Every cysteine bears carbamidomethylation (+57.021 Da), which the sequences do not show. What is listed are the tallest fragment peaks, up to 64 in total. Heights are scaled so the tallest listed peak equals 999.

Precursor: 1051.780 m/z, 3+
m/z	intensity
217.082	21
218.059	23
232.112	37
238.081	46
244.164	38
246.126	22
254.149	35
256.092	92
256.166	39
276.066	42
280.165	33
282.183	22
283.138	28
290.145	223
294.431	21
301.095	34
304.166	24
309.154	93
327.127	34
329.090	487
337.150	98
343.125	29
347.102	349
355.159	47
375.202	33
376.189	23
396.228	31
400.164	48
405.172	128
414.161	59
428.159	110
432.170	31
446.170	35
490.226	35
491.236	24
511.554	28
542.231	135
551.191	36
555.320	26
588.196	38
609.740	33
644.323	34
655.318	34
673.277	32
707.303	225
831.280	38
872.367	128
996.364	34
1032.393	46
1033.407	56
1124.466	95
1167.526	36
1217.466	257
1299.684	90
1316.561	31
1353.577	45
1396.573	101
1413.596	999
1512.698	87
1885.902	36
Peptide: (ac)-GCVCDAGFVLSGDTCVPVGQCGCLHDDR
Conf.: probable, 90%
Mods: acetylation on the N-terminus
Elemental formula: C126H197N39O46S5
Theoretical neutral mass: 3152.2878 Da
Share of listed intensity explained: 55%
Bonds covered: 9 of 27
From protein: IgGFc-binding protein (FCGBP, Q9Y6R7)
Organism: Homo sapiens
Order not shown by the fragments: G1-V16, G19-Q20, G22-C23, D27-R28
Fragment ions: 1413.596 y12 | 347.102 int(CDA) | 1217.466 y10 | 707.303 y12^2+ | 290.145 y2 | 542.231 y4 | 405.172 y3 | 872.367 y7 | 1396.573 y12-17 | 1032.393 y8 | 276.066 int(CD) | 446.170 int(VCDA) | 254.149 int(PVG) | 655.318 y5 | 375.202 int(AGFV) | 1316.561 y11 | 304.166 int(GFV) | 218.059 int(CG) | 217.082 int(DT)

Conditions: Sample source (organism): Homo sapiens. Sample details: material: colon mucosa biopsy (sigmoid); clinical group: healthy control; method: nanoLC C18, Q Exactive Plus, positive DDA, label-free. Ions fragmented via HCD.